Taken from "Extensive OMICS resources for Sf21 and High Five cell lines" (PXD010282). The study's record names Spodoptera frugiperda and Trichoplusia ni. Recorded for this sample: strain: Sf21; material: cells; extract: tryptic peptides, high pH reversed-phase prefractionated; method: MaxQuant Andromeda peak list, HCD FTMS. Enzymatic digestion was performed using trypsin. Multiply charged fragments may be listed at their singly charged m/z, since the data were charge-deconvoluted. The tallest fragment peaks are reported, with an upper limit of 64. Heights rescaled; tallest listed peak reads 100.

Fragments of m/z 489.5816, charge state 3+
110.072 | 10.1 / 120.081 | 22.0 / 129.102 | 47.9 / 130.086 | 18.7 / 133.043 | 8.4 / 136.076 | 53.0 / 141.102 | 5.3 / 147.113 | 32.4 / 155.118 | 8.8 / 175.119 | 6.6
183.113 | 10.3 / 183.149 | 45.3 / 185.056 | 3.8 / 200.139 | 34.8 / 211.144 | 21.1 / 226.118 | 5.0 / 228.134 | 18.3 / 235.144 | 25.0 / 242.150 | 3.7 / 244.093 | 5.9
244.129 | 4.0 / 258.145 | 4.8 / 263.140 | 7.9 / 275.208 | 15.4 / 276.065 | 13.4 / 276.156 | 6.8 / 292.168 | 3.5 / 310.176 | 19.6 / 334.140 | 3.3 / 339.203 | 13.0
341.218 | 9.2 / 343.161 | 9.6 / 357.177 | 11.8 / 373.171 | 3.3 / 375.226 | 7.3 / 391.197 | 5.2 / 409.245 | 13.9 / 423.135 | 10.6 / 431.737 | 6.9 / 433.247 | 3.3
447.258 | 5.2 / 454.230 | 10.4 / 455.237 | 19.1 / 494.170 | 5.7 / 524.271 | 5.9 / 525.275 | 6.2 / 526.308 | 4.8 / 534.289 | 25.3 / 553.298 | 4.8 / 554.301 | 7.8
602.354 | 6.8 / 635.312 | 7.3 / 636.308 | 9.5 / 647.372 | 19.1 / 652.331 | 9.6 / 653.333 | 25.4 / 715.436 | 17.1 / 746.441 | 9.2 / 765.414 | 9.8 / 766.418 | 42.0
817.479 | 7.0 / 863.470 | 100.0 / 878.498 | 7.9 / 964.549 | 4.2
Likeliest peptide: NIC[+57.0215]DFAVISGDKK
Estimated confidence: 0.99
Calculated monoisotopic mass: 1465.7235 Da
Mass error: -0.4 ppm
Order taken from the database: N1-I2, C3-D4, G10-D11
Fragment assignments:
120.08 → imm. F
129.10 → y1-H2O
130.09 → y1-NH3
133.04 → imm. C(cam)
147.11 → y1
200.14 → a2
228.13 → b2
258.15 → ISG internal
275.21 → y2
334.14 → DFA internal
373.17 → ISGD internal
409.25 → y8 2+
423.14 → C[+57.0215]DF internal
447.26 → y4
494.17 → C[+57.0215]DFA internal
534.29 → y5
647.37 → y6
746.44 → y7
817.48 → y8
964.55 → y9